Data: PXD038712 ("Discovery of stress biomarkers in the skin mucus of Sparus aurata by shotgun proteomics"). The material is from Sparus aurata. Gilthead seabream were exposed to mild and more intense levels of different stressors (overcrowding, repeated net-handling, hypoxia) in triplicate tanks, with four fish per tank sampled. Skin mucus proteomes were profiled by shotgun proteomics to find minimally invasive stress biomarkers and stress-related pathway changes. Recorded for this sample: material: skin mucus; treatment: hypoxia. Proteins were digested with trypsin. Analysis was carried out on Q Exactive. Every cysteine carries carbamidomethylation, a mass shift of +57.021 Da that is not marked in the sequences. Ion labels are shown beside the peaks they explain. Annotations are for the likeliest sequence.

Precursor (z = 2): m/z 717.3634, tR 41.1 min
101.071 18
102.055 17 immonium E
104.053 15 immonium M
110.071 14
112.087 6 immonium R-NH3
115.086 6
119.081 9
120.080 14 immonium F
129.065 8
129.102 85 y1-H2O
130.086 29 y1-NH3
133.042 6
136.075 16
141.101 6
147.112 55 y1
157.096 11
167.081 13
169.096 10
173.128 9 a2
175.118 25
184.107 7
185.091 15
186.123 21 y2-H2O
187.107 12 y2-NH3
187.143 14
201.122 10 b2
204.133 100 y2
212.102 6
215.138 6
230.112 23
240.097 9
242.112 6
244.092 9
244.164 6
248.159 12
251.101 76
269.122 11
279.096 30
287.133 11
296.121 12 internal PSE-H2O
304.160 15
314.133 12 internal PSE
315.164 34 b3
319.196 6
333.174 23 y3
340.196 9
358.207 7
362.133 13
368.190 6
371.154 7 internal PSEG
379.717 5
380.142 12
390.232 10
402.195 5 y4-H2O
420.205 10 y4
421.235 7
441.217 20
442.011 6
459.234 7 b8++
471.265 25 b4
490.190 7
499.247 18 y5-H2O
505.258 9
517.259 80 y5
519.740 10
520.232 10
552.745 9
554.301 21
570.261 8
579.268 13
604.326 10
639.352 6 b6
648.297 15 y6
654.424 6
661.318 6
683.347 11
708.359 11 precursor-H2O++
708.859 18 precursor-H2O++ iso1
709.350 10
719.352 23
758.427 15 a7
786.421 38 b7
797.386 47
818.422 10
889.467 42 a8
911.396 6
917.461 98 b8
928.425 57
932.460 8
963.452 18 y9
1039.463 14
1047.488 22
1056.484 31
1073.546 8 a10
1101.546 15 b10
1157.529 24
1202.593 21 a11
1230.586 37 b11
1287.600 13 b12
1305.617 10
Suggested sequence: ISNRPAFMPSEGK
P(correct): 50%
Also possible: LSNRPAFMPSEGK, 50%
Precursor neutral mass: 1432.712 Da
Likely interfering peptide: DYTQMNELHER/2 at m/z 718.32, with 175.118 is y1, 279.096 is b2, 304.160 is y2, 380.142 is b3, 441.217 is y3, 554.301 is y4, 683.347 is y5, 797.386 is y6, 928.425 is y7, 1056.484 is y8, 1157.529 is y9